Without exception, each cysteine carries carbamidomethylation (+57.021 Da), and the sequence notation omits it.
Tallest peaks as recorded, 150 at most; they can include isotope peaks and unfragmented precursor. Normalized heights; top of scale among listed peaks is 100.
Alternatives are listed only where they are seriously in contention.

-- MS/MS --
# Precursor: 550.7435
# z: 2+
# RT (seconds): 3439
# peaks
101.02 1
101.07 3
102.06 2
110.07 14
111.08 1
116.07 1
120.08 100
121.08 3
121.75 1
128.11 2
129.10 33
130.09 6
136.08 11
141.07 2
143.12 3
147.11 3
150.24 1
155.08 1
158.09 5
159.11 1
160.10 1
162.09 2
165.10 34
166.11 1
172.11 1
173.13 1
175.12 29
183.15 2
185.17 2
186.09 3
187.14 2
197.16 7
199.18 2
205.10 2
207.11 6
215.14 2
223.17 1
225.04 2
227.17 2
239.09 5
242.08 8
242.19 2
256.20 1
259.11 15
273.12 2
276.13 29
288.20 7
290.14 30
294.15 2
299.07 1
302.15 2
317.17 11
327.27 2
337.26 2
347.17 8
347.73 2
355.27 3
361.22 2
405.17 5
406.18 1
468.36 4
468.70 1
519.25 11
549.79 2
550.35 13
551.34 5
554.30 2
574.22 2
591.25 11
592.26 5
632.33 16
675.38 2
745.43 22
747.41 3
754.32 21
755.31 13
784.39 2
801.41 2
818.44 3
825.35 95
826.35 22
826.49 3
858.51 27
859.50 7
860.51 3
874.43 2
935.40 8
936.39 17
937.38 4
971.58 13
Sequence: FQAYWDDR
Chance of being right: 0.99
Theoretical neutral mass: 1099.4723 Da
Mass error: +0.1 ppm
Backbone bonds with an ion: 6 of 7
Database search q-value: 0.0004
Fragment matches: 101.07 = Q immonium; 120.08 = F immonium; 121.08 = F immonium+i; 136.08 = Y immonium; 158.09 = y1-NH3; 175.12 = y1; 259.11 = b2-NH3; 273.12 = y2-NH3; 276.13 = b2; 290.14 = y2; 347.17 = b3; 405.17 = y3; 406.18 = y3+i; 574.22 = y4-NH3; 591.25 = y4; 592.26 = y4+i; 754.32 = y5; 825.35 = y6; 826.35 = y6+i; 935.40 = y7-H2O; 936.39 = y7-NH3; 937.38 = y7-NH3+i
Probably co-isolated: KLILLTGGER/2 at m/z 550.35, with 242.19 = b2; 355.27 = b3; 468.36 = b4; 519.25 = y5; 632.33 = y6; 858.51 = y8; 971.58 = y9

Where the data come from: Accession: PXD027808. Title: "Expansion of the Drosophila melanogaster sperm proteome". The biological source of the sample is Drosophila melanogaster. Conditions of this sample: strain: w1118; material: sperm from seminal vesicles; time: 7 days old; medium: cornmeal medium. Protease used: trypsin. The spectra were recorded on Q Exactive.